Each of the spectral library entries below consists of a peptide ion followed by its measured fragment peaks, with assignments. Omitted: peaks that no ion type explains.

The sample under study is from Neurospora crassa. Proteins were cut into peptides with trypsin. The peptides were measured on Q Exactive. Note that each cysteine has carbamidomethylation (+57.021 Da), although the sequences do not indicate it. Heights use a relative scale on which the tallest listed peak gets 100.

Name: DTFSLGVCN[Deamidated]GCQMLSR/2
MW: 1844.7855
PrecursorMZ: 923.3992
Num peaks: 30
101.072 6 imm. Q
120.081 94 imm. F
133.043 13 imm. C(cam)
173.129 18 int. SL-CO
175.119 41 y1
189.087 18 a2
199.072 12 b2-H2O
201.124 15 int. SL
217.082 48 b2
217.098 7 int. FS-H2O
235.108 10 int. FS
258.145 14 int. SLG
262.152 28 y2
336.158 5 a3
346.142 30 b3-H2O
364.150 15 b3
375.235 15 y3
433.172 44 b4-H2O
451.182 15 b4
506.271 12 y4
563.722 11 y9 2+
621.288 5 b6
634.332 6 y5
794.371 5 y6
851.387 100 y7
949.399 6 y8-NH3
966.416 38 y8
1126.449 63 y9
1225.500 6 y10
1282.536 54 y11
Confidence: 0.99

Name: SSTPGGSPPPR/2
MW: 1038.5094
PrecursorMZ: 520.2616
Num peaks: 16
155.082 22 int. PG
171.077 35 int. ST-H2O
175.120 28 y1
189.088 22 int. ST
212.104 20 int. PGG
242.114 20 int. GSP
258.109 33 b3-H2O
299.135 24 int. PGGS
369.225 19 y3
382.707 65 y8 2+
449.249 17 y4-NH3
466.279 88 y4
553.316 12 y5
610.334 48 y6
667.354 84 y7
764.408 100 y8
Confidence: 0.95